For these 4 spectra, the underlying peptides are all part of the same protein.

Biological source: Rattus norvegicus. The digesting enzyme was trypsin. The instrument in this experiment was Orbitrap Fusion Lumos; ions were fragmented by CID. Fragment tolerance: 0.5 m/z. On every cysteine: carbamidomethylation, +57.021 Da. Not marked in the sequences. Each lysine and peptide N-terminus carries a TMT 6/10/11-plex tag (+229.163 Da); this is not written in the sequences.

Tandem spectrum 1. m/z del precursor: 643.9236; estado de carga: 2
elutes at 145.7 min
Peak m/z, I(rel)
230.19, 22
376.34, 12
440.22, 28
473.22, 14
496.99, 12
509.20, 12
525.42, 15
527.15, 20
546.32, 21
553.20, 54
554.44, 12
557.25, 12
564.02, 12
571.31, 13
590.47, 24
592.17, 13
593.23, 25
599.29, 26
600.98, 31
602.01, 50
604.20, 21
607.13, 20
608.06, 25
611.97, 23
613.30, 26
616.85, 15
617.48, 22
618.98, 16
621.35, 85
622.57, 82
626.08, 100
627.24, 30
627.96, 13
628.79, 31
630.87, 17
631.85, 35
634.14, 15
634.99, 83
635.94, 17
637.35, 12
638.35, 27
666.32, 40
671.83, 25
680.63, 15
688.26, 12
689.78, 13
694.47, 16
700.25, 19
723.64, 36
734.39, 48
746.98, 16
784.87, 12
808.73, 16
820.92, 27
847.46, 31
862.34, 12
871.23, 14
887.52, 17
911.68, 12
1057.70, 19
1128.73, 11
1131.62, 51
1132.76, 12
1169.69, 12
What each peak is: y1+ (376.34), b2+ (440.22), a3+ (525.42), b3+ (553.20), y4+ (621.35), p-H2O++ (634.99), b4+ (666.32), y5+ (734.39), y6+ (847.46)
Peptide call: PLLIGSTK
Estimated confidence: 0.98

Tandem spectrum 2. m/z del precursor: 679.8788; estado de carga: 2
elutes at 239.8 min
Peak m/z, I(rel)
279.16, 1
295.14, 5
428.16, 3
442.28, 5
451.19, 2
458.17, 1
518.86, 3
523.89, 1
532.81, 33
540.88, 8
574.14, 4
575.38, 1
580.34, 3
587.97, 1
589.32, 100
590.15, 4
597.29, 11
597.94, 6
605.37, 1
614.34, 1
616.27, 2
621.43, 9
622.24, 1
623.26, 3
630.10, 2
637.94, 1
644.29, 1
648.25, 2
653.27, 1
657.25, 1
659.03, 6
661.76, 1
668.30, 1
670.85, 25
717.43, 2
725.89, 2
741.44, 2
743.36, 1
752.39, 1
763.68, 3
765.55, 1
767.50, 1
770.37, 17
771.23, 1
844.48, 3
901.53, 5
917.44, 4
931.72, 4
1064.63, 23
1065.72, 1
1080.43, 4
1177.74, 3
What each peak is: y2+ (295.14), b2+ (442.28), b3+ (589.32), b3+ isotope (590.15), p-H2O++ (670.85), y7+ (770.37), y7+ isotope (771.23), b6+ (844.48), b7+ (901.53), y8+ (917.44), b8+ (1064.63), b8+ isotope (1065.72), b9+ (1177.74)
Peptide call: VLFPGTGYLY
Estimated confidence: 0.99

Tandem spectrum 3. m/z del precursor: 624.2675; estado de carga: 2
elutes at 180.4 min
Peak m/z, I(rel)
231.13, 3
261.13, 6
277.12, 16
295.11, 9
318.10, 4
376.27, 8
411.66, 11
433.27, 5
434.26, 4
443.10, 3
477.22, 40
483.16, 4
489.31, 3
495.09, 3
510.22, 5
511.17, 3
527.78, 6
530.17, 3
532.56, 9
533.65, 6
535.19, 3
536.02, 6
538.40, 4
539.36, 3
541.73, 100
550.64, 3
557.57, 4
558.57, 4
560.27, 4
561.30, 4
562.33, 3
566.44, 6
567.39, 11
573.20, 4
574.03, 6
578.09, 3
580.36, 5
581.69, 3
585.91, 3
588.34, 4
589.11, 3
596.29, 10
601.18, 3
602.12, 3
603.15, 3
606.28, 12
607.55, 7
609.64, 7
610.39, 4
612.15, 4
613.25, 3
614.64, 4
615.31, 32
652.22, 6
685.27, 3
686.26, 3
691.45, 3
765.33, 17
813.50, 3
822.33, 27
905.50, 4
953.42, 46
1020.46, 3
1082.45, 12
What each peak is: y2-H2O+ (277.12), y2+ (295.11), a2+ (477.22), y4+ (483.16), y5+ (596.29), p-H2O++ (615.31), b3+ (652.22), b4+ (765.33), b5+ (822.33), b6+ (953.42), b7+ (1082.45)
Peptide call: DCM[Oxidation]LGMEF
Estimated confidence: 0.99

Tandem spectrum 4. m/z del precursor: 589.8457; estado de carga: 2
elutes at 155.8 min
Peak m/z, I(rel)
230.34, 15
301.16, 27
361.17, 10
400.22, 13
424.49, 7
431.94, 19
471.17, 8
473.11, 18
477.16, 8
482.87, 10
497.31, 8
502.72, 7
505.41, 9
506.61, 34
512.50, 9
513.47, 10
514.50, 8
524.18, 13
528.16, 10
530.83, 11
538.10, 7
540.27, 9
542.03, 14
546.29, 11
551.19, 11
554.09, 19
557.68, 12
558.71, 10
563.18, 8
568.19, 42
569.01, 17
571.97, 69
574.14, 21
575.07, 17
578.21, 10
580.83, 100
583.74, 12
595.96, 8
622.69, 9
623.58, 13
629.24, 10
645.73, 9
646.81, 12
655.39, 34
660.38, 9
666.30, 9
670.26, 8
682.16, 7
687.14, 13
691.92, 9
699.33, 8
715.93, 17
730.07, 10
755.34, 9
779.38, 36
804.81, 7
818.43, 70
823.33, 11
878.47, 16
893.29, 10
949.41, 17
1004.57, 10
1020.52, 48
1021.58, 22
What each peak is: b1+ (301.16), y2+ (361.17), b2+ (400.22), y3+ (524.18), y4-NH3+ (578.21), p-H2O++ (580.83), b5+ (655.39), y5+ (666.30), y6+ (779.38), b6+ (818.43), y7+ (878.47), b7+ (1004.57)
Peptide call: AVLAAYWR
Estimated confidence: 0.99

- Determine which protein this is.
  Fatty acid synthase (Fasn, P12785).